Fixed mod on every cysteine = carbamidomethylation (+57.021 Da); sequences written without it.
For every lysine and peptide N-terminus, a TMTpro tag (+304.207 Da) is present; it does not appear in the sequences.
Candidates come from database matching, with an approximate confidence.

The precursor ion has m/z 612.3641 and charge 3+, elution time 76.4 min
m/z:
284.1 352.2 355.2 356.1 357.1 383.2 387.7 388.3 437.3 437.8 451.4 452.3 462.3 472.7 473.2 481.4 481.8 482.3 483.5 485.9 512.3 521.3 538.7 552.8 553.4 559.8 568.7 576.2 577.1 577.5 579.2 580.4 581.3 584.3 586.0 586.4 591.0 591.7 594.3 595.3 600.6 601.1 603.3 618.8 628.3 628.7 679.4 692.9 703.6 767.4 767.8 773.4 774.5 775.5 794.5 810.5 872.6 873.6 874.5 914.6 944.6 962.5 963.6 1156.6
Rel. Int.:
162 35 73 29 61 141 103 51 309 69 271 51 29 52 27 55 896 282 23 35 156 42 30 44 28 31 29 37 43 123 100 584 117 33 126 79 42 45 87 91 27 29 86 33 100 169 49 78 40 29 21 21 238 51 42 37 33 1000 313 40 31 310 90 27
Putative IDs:
#1 VDLAAVPADVEK [99%]
Elemental formula: C70[13C]14H141N15[15N]4O25
Calculated mass: 1834.0697 Da
Matched intensity: 67%
Bond coverage: 8 of 11
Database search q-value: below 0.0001
Protein's organism: Streptomyces formicae
Observed mass: 1834.070 Da
Assignments: y1 451.4, y2 580.4, y3 679.4, y4 794.5, y6 962.5, y6^2+ 481.8, b4 703.6, b5 774.5, b5^2+ 387.7, b6 873.6, b6^2+ 437.3, b7^2+ 485.9, b9 1156.6, b9^2+ 579.2, b10^2+ 628.7, b11^2+ 692.9, y6-H2O 944.6, b8-H2O^2+ 512.3, y1 isotope 452.3, y2 isotope 581.3, b5 isotope 775.5, b6 isotope 874.5, y6 isotope 963.6

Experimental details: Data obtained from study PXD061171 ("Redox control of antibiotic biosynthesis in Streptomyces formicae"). Taxon: Streptomyces formicae. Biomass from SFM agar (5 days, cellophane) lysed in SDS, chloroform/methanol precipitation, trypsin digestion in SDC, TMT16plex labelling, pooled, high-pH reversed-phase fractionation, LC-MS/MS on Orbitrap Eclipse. Experimental condition: material: whole-cell biomass; medium: SFM agar; time: 5 days growth. The digestion used trypsin. Instrument and fragmentation method: Orbitrap Eclipse, CID. Expect fragment mass errors of up to 0.5 m/z.